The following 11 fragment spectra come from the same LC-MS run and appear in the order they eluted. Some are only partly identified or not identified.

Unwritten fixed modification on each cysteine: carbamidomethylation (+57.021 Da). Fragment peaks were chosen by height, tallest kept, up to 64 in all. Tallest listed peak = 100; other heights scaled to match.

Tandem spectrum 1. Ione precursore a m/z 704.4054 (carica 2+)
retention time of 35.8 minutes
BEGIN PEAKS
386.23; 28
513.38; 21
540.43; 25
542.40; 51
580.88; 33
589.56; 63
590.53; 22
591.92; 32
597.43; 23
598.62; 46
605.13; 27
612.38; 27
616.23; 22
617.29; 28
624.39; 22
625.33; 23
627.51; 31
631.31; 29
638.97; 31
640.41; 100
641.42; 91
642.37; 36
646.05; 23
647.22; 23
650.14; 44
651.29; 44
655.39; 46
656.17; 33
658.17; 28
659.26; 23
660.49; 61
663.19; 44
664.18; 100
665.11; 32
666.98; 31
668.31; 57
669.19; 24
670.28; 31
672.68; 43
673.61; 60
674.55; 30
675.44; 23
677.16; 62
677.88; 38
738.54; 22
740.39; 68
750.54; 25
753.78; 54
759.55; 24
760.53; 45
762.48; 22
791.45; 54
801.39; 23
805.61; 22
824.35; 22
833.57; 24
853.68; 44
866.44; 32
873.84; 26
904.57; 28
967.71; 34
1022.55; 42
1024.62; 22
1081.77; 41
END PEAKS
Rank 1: PGATGGNLVVRPAAK
Probability correct: 99%
What each peak is:
386.23,y4
542.40,y5
591.92,y12++
624.39,y6-NH3
627.51,y13++
668.31,b8
669.19,b8 M+1
740.39,y7
750.54,b9-NH3
853.68,y8
866.44,b10
967.71,y9
1022.55,b11
1024.62,y10
1081.77,y11

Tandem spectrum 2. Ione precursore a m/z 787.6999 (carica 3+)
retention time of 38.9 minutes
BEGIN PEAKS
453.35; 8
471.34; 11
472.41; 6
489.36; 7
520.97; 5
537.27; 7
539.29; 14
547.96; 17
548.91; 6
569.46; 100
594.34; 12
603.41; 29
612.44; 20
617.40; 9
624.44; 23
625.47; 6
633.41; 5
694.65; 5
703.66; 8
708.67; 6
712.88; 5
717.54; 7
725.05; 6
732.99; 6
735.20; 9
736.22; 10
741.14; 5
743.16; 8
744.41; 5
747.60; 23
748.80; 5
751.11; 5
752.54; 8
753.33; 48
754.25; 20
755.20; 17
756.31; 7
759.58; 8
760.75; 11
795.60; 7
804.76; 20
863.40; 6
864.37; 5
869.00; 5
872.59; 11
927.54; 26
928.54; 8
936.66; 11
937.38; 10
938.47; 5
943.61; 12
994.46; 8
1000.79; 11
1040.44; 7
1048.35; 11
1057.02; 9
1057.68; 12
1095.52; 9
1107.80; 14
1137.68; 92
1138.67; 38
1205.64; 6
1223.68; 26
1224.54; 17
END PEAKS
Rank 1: GHNEADEPSGTQPLM[+15.9949]YQQITK at M+1
Probability correct: 99%
What each peak is:
471.34,y4-H2O
489.36,y4
520.97,y8++
539.29,b11-H2O++
569.46,y9++
603.41,b12-H2O++
612.44,b12++
617.40,y5
624.44,b6 or y10-H2O++
633.41,y10++
717.54,b14++
736.22,b7-NH3
753.33,b7
754.25,b7 M+1
804.76,y14++
863.40,b16-H2O++
869.00,y15++
872.59,b16++
927.54,y7
928.54,y7 M+1
936.66,b17++
937.38,b9
938.47,b9 M+1
994.46,b10
1000.79,b18++
1057.02,b19++
1095.52,b11
1107.80,b20++
1137.68,y9
1138.67,y9 M+1
1205.64,b12-H2O
1223.68,b12
1224.54,b12 M+1

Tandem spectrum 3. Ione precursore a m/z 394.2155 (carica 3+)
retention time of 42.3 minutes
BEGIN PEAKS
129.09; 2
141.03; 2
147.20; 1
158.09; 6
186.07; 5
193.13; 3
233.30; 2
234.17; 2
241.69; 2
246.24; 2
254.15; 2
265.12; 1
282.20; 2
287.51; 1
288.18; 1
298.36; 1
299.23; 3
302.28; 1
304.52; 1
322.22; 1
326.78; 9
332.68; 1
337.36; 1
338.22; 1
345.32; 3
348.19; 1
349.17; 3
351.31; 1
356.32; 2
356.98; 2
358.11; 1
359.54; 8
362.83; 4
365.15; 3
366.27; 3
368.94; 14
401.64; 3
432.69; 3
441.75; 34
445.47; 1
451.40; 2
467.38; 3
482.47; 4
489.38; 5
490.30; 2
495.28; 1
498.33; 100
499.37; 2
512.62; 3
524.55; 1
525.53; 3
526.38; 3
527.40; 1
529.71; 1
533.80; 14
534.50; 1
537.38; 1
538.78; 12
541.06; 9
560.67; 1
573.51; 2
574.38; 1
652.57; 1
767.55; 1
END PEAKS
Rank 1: NALDN[+0.9840]GLHVVK
Probability correct: 98%
What each peak is:
158.09,a2
186.07,b2
299.23,b3
326.78,y6++
345.32,y3
441.75,y8++
482.47,y4
498.33,y9++
533.80,y10++

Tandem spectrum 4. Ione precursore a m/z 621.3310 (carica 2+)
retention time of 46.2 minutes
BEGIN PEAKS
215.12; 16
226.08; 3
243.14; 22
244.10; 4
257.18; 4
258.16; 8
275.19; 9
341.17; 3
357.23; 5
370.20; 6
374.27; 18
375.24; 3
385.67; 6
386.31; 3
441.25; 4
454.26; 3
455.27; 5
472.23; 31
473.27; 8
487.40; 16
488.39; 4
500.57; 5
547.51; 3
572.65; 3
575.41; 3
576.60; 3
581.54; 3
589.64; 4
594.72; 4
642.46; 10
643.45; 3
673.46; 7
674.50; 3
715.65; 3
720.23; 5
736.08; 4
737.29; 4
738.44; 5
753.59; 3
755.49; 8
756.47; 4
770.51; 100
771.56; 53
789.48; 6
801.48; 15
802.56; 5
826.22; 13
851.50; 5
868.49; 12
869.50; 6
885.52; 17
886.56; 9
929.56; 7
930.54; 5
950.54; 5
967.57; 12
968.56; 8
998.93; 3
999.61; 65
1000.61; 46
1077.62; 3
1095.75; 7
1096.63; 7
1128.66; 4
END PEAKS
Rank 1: unidentified

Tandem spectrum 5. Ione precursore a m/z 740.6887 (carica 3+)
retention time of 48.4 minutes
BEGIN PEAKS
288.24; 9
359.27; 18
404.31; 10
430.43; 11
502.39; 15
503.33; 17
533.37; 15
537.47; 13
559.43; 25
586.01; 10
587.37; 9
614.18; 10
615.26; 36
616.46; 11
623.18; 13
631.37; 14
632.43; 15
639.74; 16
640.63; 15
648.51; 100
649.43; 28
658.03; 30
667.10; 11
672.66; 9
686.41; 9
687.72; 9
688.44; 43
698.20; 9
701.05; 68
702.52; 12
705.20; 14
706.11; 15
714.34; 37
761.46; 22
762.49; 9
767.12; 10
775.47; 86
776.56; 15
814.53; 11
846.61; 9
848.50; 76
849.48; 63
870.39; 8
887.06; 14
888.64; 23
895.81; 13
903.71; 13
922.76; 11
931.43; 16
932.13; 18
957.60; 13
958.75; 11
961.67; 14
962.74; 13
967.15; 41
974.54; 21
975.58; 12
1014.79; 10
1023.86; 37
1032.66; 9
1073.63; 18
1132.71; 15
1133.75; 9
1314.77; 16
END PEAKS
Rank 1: PNAGYGANTGAVDGSLSEEAALR
Probability correct: 99%
What each peak is:
288.24,y2
359.27,y3
430.43,y4
503.33,b5
537.47,b12++
559.43,y5
586.01,b13-H2O++
631.37,b7
658.03,b15-H2O++
667.10,b15++
688.44,y6
714.34,b16-H2O++
767.12,b17++
775.47,y7
776.56,y7 M+1
846.61,b9
887.06,b19-H2O++
888.64,y8
931.43,b20++
957.60,y9-H2O
967.15,b21++
974.54,b11
975.58,y9
1023.86,b22++
1032.66,y10
1073.63,b12

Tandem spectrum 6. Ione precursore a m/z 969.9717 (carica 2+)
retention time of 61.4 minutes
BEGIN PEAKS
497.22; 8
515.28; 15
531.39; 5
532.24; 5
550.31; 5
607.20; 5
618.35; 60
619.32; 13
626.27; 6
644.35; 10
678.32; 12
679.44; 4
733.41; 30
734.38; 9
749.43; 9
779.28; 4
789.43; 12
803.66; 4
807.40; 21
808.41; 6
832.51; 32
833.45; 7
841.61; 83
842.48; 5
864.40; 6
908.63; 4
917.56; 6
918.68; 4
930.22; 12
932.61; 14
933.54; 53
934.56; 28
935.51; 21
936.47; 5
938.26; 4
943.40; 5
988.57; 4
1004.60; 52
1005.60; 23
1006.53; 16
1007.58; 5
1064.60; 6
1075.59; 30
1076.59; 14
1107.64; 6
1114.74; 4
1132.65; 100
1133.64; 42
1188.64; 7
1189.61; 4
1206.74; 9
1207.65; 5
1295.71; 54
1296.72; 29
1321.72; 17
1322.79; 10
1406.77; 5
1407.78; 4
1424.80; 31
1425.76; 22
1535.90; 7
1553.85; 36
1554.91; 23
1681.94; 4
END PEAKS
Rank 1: AWKEQ[+0.9840]YGAATVDSWLRG
Probability correct: 99%
What each peak is:
497.22,b4-H2O
515.28,b4
531.39,y4
618.35,y5
619.32,y5 M+1
626.27,b5-H2O
644.35,b5
733.41,y6
734.38,y6 M+1
789.43,b6-H2O
807.40,b6
808.41,b6 M+1
832.51,y7
833.45,y7 M+1
841.61,y15++
864.40,b7
917.56,b8-H2O
918.68,b8-H2O M+1
932.61,b16++
933.54,y8
935.51,b8
936.47,b8 M+1
988.57,b9-H2O
1004.60,y9
1005.60,y9 M+1
1075.59,y10
1076.59,y10 M+1
1107.64,b10
1114.74,y11-H2O
1132.65,y11
1133.64,y11 M+1
1188.64,b11-H2O
1206.74,b11
1207.65,b11 M+1
1295.71,y12
1296.72,y12 M+1
1321.72,b12
1322.79,b12 M+1
1406.77,y13-H2O
1424.80,y13
1425.76,y13 M+1
1535.90,y14-H2O
1553.85,y14
1554.91,y14 M+1
1681.94,y15

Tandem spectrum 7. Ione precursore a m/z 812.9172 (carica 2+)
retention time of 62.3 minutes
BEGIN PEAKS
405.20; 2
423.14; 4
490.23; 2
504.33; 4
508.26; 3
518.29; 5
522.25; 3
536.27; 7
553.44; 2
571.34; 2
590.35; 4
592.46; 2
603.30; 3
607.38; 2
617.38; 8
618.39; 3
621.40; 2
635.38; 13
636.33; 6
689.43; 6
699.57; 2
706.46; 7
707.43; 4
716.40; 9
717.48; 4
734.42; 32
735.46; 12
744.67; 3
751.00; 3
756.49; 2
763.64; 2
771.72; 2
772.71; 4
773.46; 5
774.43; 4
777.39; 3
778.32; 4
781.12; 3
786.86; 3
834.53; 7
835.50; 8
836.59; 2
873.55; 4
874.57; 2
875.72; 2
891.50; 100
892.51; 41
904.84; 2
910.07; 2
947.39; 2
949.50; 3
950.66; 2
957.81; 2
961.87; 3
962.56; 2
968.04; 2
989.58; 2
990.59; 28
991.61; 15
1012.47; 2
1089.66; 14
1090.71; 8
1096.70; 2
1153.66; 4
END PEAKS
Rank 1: SGYDIVVPSN[+0.9840]NFLAK
Probability correct: 65%
Alternative assignments: SGYDIVVPSNN[+0.9840]FLAK [20%]
What each peak is (first sequence):
405.20,b4-H2O
423.14,b4
508.26,a5
518.29,b5-H2O
536.27,b5
592.46,y5
607.38,a6
617.38,b6-H2O
618.39,b6-H2O M+1
635.38,b6
636.33,b6 M+1
689.43,y6-H2O
706.46,a7
707.43,y6
716.40,b7-H2O
717.48,b7-H2O M+1
734.42,b7
735.46,b7 M+1
777.39,y7-NH3
873.55,y8-H2O
891.50,y8
892.51,y8 M+1
990.59,y9
991.61,y9 M+1
1089.66,y10
1090.71,y10 M+1

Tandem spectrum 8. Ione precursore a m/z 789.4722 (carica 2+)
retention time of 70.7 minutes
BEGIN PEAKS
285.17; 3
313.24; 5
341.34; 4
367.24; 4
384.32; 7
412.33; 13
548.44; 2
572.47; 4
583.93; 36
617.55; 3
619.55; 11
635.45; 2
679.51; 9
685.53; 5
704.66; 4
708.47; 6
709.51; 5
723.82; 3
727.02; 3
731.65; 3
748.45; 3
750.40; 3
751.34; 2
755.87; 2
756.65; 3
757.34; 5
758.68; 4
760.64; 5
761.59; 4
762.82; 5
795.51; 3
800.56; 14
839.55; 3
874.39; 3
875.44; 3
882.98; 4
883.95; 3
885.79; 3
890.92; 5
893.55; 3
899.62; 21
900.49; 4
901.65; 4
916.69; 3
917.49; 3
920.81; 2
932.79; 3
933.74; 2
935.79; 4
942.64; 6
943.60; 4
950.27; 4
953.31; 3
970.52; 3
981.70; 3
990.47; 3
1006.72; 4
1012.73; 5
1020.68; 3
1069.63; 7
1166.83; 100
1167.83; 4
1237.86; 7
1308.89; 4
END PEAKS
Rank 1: GLVAAPGLVDLNVALR
Probability correct: 99%
What each peak is:
313.24,a4
384.32,a5
412.33,b5
548.44,b7-H2O
572.47,y5
583.93,y11++
619.55,y12++
679.51,b8
685.53,y6
760.64,b9-H2O
800.56,y7
893.55,b10
899.62,y8
900.49,y8 M+1
1006.72,b11
1012.73,y9
1069.63,y10
1166.83,y11
1167.83,y11 M+1
1237.86,y12
1308.89,y13

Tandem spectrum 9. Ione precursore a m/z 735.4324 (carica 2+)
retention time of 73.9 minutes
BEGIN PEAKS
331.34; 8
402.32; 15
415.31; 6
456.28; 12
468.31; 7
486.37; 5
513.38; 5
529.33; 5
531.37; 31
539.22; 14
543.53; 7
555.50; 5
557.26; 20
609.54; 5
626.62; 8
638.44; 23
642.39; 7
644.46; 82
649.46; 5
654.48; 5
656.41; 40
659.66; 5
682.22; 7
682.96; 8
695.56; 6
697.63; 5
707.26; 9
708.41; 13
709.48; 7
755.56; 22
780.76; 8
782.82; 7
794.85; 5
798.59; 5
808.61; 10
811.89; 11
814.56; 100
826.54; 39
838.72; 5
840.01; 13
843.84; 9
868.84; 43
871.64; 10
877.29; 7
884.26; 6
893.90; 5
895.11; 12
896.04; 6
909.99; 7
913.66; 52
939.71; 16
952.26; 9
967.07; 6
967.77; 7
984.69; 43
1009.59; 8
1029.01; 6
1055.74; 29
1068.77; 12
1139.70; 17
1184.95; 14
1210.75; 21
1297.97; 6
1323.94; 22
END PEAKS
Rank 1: unknown

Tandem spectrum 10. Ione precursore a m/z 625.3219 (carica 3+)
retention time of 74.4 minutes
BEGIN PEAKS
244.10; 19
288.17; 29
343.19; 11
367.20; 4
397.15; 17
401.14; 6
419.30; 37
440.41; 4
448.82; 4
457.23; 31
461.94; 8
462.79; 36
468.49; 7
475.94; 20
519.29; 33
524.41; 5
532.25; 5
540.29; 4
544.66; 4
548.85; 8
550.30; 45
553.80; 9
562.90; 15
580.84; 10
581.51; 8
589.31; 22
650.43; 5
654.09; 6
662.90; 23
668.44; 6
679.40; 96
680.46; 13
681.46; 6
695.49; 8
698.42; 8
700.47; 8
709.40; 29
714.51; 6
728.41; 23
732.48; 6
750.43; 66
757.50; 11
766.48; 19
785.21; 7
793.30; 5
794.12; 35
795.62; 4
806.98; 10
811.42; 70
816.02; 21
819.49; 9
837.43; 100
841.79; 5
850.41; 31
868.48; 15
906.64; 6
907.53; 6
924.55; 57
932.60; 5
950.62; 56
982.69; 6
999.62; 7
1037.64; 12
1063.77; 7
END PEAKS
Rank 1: no confident match

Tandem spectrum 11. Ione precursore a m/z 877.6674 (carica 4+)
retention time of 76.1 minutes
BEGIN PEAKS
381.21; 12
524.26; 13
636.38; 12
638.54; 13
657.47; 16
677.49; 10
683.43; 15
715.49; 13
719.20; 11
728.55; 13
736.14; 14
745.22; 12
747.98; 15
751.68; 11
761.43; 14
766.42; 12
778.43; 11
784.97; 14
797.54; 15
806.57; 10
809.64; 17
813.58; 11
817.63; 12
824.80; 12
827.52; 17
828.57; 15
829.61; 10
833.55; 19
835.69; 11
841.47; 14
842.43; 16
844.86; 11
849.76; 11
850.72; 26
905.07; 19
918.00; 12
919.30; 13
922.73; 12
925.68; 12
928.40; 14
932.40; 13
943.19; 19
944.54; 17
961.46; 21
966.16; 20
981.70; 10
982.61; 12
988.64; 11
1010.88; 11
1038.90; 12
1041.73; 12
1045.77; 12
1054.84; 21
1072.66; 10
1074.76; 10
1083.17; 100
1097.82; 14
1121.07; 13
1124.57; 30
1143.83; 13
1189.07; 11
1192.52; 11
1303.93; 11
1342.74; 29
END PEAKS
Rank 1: NPGDEGYIDYFAPIVADAEAGFGGVLNAYELMK at M+1
Probability correct: 60%
What each peak is:
683.43,y5
835.69,y16++
961.46,b9
981.70,y8
1083.17,y21++
1124.57,b10
1192.52,y23++
1342.74,b12

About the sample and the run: Proteolysis was carried out with trypsin. MS2 resolution: low (0.5 m/z tolerance).